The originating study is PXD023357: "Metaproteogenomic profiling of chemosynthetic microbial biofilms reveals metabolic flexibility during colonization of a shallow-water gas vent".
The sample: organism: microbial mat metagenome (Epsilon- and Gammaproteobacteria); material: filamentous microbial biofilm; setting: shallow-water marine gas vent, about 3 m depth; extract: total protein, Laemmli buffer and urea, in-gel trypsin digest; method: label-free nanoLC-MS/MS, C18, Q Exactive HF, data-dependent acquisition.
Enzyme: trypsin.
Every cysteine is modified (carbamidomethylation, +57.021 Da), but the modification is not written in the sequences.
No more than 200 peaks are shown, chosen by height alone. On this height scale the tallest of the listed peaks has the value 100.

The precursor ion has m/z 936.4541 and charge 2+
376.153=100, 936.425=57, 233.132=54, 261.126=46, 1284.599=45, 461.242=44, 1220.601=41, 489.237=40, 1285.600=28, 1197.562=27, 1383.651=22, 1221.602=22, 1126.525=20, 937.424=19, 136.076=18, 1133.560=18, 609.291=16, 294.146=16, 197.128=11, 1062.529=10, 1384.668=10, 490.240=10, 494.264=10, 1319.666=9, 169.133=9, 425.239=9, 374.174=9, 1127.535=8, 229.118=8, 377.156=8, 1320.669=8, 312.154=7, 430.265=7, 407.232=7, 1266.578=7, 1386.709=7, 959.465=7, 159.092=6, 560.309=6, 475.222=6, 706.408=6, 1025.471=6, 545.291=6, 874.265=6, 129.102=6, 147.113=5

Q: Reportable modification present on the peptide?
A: Yes. What should be reported: oxidation on M1 and oxidation on M16.

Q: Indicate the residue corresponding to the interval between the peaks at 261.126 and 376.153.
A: The gap amounts to 115.027; the matching residue is aspartate (D) at residue mass 115.027.

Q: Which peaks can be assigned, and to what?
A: 147.113 (y1), 294.146 (y2), 407.232 (y3), 494.264 (y4), 609.291 (y5), 1025.471 (y9), 1126.525 (y10), 1197.562 (y11), 1284.599 (y12), 1383.651 (y13), 261.126 (b2), 376.153 (b3), 489.237 (b4), 129.102 (y1-18), 430.265 (y4-64), 545.291 (y5-64), 1062.529 (y10-64), 1133.560 (y11-64), 1220.601 (y12-64), 1266.578 (y12-18), 1319.666 (y13-64), 197.128 (b2-64), 312.154 (b3-64), 425.239 (b4-64), 233.132 (a2), 461.242 (a4), 229.118 (int(ID)), 377.156 (b3 iso1), 490.240 (b4 iso1), 1127.535 (y10 iso1), 1221.602 (y12-64 iso1), 1285.600 (y12 iso1), 1320.669 (y13-64 iso1)

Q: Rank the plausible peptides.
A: M[Oxidation]IDIVSATSDTIDSLM[Oxidation]K
Estimated confidence: 0.99
Alternative assignments: n/a

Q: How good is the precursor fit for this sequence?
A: Using the theoretical m/z of 936.4525, one obtains an error of +1.7 ppm.

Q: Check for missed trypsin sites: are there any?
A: Missed sites: 0.

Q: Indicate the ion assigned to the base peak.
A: The peak at m/z 376.153 belongs to b3, i.e. the first 3 residues (MID), charge 1+.

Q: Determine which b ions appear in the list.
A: b2, b3 and b4.